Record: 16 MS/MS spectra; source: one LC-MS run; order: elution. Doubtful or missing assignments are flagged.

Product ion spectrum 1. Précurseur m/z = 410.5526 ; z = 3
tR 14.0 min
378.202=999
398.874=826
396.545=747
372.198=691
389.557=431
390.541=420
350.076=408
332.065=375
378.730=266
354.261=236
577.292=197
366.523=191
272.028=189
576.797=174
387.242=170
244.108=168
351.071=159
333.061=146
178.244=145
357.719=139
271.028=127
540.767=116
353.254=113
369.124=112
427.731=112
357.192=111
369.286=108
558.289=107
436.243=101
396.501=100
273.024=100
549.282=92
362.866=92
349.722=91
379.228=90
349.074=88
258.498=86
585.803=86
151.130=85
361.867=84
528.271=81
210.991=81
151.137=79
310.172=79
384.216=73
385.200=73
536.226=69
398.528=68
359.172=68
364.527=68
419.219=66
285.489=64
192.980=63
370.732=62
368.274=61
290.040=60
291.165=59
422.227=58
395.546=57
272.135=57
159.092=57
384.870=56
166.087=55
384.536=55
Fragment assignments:
- imm. W, 159.092
- y3, 359.172
- b5++, 378.730
- b6-NH3++, 427.731
- b6++, 436.243
- y8-H2O++, 528.271
- b8-NH3++, 549.282
Ranking:
1) RRMRRDGWP	0.80

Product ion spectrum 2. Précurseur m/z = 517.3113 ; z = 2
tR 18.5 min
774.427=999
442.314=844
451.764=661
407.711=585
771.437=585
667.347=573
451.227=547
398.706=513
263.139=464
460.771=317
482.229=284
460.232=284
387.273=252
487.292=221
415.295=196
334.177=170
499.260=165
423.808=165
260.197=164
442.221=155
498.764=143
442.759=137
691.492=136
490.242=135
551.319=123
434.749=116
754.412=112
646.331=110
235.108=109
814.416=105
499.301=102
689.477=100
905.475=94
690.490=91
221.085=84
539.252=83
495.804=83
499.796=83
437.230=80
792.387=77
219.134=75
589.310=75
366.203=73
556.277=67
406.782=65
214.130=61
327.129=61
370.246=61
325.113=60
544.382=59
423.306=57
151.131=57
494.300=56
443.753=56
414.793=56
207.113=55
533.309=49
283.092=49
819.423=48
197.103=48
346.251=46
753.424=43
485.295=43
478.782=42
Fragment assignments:
- b2-NH3, 197.103
- b2, 214.130
- y2, 260.197
- b8-H2O++, 442.759
- b8++, 451.764
- b4, 490.242
- y5, 544.382
- b5, 589.310
- b6, 646.331
- b7, 774.427
Ranking:
1) GRFEVGKKI	0.99
Modifications: none | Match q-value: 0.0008 | Order taken from the database: G1-R2, F3-E4
Likely also present: GRMHGKFSL (2+), giving y2 219.134, y3 366.203, b4 482.229, y4 494.300, b5 539.252, y5 551.319, b6 667.347, b7 814.416, y7 819.423

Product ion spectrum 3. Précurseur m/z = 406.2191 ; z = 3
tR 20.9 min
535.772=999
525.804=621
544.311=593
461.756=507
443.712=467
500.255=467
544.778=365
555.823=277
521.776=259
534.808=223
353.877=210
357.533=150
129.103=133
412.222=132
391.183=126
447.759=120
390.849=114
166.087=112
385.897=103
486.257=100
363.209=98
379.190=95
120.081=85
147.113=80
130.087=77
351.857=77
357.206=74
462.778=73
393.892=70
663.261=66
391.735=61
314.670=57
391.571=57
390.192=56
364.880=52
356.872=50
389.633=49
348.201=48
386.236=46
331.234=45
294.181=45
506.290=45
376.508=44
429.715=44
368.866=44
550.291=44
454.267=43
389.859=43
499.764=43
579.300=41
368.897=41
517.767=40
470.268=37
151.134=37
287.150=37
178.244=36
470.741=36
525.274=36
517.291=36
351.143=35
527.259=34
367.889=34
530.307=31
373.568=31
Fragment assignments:
- y1-H2O, 129.103
- y1-NH3, 130.087
- y1, 147.113
- b4++, 314.670
- y3, 331.234
- b5++, 379.190
- b6++, 443.712
- b7++, 500.255
- b8-NH3++, 527.259
- b8++, 535.772
Ranking:
1) RRWEEELAK	0.99
Modifications: none | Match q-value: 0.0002 | Order taken from the database: R1-E4

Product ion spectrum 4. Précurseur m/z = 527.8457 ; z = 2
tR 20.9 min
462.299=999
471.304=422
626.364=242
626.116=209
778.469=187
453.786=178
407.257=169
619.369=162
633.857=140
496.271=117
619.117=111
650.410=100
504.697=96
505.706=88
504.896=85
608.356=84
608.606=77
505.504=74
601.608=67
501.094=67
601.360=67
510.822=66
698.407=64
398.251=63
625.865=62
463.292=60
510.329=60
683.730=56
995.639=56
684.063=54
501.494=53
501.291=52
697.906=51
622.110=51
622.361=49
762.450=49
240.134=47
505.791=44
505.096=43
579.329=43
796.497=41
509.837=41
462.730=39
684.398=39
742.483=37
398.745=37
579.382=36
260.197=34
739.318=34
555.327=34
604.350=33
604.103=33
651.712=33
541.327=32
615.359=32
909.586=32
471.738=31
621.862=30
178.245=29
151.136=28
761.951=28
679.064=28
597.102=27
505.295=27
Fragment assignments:
- y2, 260.197
- b7++, 398.251
- b8-NH3++, 453.786
- b8++, 462.299
- b5-NH3, 579.382
- b6-NH3, 650.410
- y7, 742.483
- b7-NH3, 778.469
Ranking:
1) RRLGLAQKL	0.90
Modifications: none | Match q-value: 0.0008 | Order taken from the database: L3-Q7

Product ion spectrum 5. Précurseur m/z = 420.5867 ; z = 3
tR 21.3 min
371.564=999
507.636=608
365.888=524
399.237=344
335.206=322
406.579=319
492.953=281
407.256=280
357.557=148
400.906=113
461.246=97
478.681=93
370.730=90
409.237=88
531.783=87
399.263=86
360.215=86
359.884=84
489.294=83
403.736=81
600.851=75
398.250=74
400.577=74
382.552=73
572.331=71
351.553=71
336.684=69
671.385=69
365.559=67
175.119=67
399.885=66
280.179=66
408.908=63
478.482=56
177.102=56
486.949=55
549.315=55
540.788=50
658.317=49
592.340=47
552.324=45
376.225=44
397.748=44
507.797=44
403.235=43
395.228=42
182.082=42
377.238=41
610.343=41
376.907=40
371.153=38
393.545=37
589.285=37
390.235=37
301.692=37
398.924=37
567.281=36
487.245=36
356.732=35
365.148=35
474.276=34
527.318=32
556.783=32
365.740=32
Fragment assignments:
- y7++, 474.276
- y4, 549.315
- y8++, 552.324
Ranking:
1) RRRLENIRF	0.90
Modifications: none | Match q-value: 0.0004 | Order taken from the database: R3-E5, N6-F9

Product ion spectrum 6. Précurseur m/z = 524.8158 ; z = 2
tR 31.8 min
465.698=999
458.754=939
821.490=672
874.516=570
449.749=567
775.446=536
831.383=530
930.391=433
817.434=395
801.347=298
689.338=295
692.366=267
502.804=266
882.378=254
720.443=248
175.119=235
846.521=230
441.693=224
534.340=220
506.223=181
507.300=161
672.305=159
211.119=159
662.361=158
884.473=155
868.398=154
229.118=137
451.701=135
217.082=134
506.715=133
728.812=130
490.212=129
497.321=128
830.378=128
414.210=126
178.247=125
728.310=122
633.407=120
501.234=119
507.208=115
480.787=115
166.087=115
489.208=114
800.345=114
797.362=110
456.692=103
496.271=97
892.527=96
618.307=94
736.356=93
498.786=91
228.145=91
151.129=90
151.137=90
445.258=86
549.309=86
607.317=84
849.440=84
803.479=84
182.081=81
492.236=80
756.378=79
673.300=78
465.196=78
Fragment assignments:
- y1, 175.119
- b2-NH3, 211.119
- b2, 228.145
- y8-NH3++, 480.787
- y4, 534.340
- y5, 633.407
- b6, 662.361
- y6, 720.443
- b7, 775.446
- y7-H2O, 803.479
- y7, 821.490
- a8, 846.521
- b8, 874.516
Ranking:
1) ARTSVFLVR	0.99
Modifications: none | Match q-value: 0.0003 | Order taken from the database: A1-R2

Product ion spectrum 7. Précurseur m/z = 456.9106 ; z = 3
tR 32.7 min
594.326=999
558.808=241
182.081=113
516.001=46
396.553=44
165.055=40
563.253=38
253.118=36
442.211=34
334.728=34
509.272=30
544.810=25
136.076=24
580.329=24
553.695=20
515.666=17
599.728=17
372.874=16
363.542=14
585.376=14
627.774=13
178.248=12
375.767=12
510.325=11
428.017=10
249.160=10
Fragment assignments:
- imm. Y, 136.076
- y1, 182.081
- y2, 253.118
- b8++, 509.272
- b9++, 558.808
- b10++, 594.326
Ranking:
1) GRFSHRIYVAY	0.90
Modifications: none | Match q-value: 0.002 | Order taken from the database: G1-Y8

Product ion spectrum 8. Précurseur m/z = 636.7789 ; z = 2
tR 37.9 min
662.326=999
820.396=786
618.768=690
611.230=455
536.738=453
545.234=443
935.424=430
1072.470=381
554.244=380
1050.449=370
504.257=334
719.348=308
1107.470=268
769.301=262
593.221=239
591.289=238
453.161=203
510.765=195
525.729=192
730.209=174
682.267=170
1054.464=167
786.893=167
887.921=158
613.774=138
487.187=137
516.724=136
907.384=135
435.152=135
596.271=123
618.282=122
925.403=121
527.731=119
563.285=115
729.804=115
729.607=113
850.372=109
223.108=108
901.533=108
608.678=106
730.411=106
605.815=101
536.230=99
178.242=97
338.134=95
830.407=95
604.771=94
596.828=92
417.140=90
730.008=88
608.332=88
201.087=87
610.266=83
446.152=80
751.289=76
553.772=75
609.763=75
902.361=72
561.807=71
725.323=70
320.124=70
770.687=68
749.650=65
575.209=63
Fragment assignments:
- b2, 201.087
- y2, 223.108
- y3-H2O, 320.124
- y3, 338.134
- y4-H2O, 435.152
- y4, 453.161
- b4, 504.257
- b10-H2O++, 516.724
- b10++, 525.729
- y10-H2O++, 527.731
- y10++, 536.738
- b11-H2O++, 545.234
- b11++, 554.244
- b5, 591.289
- y6-H2O, 593.221
- y6, 611.230
- b6, 662.326
- y7, 682.267
- b7, 719.348
- y8-H2O, 751.289
- y8, 769.301
- b8, 820.396
- y9-H2O, 907.384
- y9, 925.403
- b9, 935.424
- b10, 1050.449
- y10-H2O, 1054.464
- y10, 1072.470
- b11, 1107.470
Ranking:
1) AEFRSAGTDDGF	0.99
Modifications: none | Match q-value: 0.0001 | Order taken from the database: A1-E2

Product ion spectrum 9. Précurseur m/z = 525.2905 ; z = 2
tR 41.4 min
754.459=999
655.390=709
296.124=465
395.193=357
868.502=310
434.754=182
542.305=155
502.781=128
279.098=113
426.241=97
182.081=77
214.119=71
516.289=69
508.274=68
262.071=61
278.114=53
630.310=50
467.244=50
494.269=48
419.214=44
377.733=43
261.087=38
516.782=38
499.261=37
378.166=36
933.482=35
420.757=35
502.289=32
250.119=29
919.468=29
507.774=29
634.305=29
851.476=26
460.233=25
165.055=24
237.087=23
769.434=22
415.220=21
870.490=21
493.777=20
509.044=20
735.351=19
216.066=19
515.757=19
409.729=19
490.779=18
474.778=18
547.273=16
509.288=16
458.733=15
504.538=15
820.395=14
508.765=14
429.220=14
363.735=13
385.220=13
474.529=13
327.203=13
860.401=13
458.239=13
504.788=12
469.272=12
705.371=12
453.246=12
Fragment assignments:
- y1, 182.081
- int(VN), 214.119
- y2-H2O, 278.114
- y2-NH3, 279.098
- y2, 296.124
- int(IVN), 327.203
- b7++, 377.733
- y3-NH3, 378.166
- y3, 395.193
- b8-NH3++, 426.241
- b4, 429.220
- b8++, 434.754
- y4, 508.274
- p-H2O++, 516.289
- p-NH3++, 516.782
- b5, 542.305
- b6, 655.390
- b7, 754.459
- b8-NH3, 851.476
- b8, 868.502
Ranking:
1) GRTNLIVNY	0.99
Modifications: none | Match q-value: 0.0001 | Order taken from the database: G1-N4

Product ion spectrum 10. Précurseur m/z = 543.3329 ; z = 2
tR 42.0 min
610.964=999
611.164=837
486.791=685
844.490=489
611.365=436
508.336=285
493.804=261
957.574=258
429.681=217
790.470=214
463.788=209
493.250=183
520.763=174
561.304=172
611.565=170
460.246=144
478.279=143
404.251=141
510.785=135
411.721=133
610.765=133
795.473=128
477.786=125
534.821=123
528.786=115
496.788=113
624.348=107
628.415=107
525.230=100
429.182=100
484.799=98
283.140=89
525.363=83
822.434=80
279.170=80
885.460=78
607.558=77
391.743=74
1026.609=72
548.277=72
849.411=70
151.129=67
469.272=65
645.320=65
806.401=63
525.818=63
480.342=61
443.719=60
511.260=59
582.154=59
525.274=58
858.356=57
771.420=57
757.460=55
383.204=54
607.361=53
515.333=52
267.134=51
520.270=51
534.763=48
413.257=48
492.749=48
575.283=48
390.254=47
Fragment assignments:
- y2, 279.170
- b7++, 404.251
- b8-NH3++, 469.272
- b8++, 477.786
- b4-NH3, 508.336
- b4, 525.363
- p-NH3++, 534.821
- y5, 561.304
- b7-NH3, 790.470
Ranking:
1) RRIVPGQFL	0.90
Modifications: none | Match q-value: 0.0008 | Order taken from the database: R1-V4, P5-Q7

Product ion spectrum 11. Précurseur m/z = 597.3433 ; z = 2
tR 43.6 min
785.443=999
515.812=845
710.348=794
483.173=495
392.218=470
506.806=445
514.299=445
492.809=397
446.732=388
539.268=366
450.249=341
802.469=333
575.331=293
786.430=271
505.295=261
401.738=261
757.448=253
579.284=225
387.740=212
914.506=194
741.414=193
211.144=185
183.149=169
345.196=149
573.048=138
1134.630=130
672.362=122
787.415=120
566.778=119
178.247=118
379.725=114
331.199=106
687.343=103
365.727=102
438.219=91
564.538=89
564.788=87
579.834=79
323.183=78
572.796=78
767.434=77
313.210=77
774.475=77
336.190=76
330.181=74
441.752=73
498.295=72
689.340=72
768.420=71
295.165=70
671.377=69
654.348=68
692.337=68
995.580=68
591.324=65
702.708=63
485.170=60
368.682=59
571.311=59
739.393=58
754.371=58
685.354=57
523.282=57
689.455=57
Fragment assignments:
- y2, 295.165
- b2, 313.210
- b5-H2O++, 336.190
- b5++, 345.196
- y3, 392.218
- b6++, 401.738
- b7-NH3++, 441.752
- b8-NH3++, 498.295
- b8++, 506.806
- b4-NH3, 571.311
- b5-H2O, 671.377
- b5-NH3, 672.362
- a6, 774.475
- b6-NH3, 785.443
- b6, 802.469
- b8-NH3, 995.580
Ranking:
1) RRFQTIPLY	0.99
Modifications: none | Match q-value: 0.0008 | Order taken from the database: F3-T5

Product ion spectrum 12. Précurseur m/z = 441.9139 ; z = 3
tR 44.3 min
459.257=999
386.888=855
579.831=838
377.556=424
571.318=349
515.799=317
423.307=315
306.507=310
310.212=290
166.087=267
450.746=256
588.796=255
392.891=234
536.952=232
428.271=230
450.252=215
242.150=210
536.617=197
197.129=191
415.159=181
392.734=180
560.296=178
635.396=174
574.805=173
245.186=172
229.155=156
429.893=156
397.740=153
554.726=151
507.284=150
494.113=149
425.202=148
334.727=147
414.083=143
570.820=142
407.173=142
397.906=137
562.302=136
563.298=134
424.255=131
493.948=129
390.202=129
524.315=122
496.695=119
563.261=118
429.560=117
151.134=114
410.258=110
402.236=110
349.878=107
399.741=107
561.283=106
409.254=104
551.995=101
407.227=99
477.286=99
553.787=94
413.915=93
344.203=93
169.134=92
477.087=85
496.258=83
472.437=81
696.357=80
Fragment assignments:
- y1, 166.087
- y3-NH3, 390.202
- y3, 407.227
- b7-H2O++, 450.252
- b7-NH3++, 450.746
- b7++, 459.257
- b8-NH3++, 507.284
- b8++, 515.799
- b9-H2O++, 570.820
- b9-NH3++, 571.318
- b9++, 579.831
Ranking:
1) RRSRVFDLQF	0.90
Modifications: none | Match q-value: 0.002 | Order taken from the database: R1-D7

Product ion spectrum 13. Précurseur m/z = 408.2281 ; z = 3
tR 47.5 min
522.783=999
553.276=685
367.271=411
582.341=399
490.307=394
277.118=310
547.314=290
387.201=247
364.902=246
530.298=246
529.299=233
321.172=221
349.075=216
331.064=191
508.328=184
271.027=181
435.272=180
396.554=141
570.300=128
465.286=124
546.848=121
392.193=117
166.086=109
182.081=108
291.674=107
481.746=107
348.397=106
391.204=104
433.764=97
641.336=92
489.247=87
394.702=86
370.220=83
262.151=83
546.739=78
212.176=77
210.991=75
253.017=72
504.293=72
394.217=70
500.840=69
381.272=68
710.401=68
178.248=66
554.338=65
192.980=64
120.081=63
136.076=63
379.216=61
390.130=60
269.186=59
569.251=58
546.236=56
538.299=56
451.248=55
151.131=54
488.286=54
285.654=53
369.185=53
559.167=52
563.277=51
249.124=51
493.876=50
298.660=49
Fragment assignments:
- imm. F, 120.081
- y1, 166.086
- b5++, 285.654
- y4++, 291.674
- b6++, 321.172
- b7++, 394.702
- y3, 435.272
- b8++, 451.248
- b9++, 529.299
- b5-NH3, 553.276
- b5, 570.300
- y4, 582.341
- b6, 641.336
- y6, 710.401
Ranking:
1) REVQGAFLRF	0.95
Modifications: none | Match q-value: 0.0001 | Order taken from the database: R1-Q4

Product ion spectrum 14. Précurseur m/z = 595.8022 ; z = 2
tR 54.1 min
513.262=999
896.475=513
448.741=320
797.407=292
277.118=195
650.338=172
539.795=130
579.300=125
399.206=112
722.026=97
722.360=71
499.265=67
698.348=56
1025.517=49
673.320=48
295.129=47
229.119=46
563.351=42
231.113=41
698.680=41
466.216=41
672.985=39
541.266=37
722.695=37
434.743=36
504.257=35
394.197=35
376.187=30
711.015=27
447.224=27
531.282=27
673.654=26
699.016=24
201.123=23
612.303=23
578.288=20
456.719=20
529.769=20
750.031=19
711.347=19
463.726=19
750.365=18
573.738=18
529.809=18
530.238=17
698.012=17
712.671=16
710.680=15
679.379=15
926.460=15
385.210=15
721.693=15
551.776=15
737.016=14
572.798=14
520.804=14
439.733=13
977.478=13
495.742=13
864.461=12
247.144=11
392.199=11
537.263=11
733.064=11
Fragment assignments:
- int(DI-CO), 201.123
- int(DI), 229.119
- int(FV), 247.144
- y2-H2O, 277.118
- y2, 295.129
- y3-H2O, 376.187
- y3, 394.197
- b7++, 399.206
- b8-H2O++, 439.733
- int(DIAF), 447.224
- b8++, 448.741
- b4, 466.216
- b9-H2O++, 504.257
- b9++, 513.262
- y4, 541.266
- b5, 579.300
- y5, 612.303
- b6, 650.338
- b7, 797.407
- b8, 896.475
- y8, 977.478
- b9, 1025.517
Ranking:
1) GRHDIAFVEF	0.99
Modifications: none | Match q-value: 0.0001 | Order taken from the database: G1-R2, H3-D4

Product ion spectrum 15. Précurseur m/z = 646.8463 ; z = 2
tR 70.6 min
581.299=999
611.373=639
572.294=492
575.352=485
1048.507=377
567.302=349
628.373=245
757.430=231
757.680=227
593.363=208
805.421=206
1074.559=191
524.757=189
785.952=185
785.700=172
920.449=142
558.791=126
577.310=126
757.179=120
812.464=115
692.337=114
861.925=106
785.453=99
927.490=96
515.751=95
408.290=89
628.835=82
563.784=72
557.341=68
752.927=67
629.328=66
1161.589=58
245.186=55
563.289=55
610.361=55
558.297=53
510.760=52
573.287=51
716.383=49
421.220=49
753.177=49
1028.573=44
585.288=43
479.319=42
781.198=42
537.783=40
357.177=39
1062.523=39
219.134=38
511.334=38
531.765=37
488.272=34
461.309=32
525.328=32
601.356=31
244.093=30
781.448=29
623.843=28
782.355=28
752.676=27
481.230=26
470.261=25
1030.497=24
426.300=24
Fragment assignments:
- y2, 245.186
- int(LDQ), 357.177
- b3, 421.220
- y4-H2O, 470.261
- y4, 488.272
- b9-H2O++, 515.751
- b9++, 524.757
- b10-H2O++, 572.294
- b5, 577.310
- b10++, 581.299
- y5, 601.356
- b6, 692.337
- y6, 716.383
- b7, 805.421
- b8, 920.449
- y9, 1028.573
- b9-H2O, 1030.497
- b9, 1048.507
- b10, 1161.589
Ranking:
1) TYRGVDLDQLL	0.99
Modifications: none | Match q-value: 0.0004 | Order taken from the database: T1-Y2, G4-V5

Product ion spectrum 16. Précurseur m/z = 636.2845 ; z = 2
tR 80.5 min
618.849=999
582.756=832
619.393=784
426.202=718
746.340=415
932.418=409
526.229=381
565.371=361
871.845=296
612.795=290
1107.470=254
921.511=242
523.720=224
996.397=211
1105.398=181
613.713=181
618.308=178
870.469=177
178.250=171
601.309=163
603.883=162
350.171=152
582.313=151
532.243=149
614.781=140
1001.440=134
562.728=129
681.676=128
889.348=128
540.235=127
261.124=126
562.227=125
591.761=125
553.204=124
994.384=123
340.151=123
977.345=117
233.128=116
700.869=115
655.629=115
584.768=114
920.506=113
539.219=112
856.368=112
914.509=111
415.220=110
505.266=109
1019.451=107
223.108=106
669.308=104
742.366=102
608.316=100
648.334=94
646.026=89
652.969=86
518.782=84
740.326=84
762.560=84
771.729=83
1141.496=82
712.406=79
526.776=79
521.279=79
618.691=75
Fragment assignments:
- y3, 340.151
- y4, 526.229
- b5, 532.243
- y6, 740.326
- b7, 746.340
- b8, 932.418
- b9-H2O, 1001.440
- b9, 1019.451
Ranking:
1) TLMGEDVWSYA	0.90
Modifications: none | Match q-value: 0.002 | Order taken from the database: T1-E5, D6-V7, Y10-A11

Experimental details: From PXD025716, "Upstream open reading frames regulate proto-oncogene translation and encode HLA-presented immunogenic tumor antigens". Sample organism: Homo sapiens. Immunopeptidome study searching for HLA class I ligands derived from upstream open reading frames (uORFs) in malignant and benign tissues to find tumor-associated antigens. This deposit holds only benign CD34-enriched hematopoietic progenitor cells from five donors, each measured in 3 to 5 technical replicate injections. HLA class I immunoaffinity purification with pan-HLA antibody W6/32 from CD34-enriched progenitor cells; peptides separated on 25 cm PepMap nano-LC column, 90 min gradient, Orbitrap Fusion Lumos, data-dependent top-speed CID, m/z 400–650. The sample: material: CD34-enriched hematopoietic progenitor cells from mobilized blood; clinical group: benign (no hematological malignancy); extract: HLA class I peptides (W6/32 immunoaffinity); method: nano-LC-MS/MS, Orbitrap Fusion Lumos, CID, positive. The spectra come from peptides that were not subjected to protease digestion. The peptide ions were fragmented by CID.